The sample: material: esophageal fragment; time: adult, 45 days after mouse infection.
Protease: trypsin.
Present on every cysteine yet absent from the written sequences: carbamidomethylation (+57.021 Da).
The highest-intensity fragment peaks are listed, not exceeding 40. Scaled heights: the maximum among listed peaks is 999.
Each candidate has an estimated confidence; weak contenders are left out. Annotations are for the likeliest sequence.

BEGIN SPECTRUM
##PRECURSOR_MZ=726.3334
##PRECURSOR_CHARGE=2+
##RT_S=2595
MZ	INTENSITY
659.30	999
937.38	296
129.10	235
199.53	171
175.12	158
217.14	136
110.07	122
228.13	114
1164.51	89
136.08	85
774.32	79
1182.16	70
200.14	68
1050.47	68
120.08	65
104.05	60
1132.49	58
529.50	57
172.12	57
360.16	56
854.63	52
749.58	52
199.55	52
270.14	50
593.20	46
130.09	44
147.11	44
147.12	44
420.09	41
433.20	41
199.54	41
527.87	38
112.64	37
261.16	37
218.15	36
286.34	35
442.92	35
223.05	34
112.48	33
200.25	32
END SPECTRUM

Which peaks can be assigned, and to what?
y5 659.30; y7 937.38; y1 175.12; internal-IN 228.13; y9 1164.51; imm. Y 136.08; y6 774.32; internal-IN-CO 200.14; y8 1050.47; b3-H2O 270.14; y3 433.20

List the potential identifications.
SSINIYDPEEER
Probability correct: 99%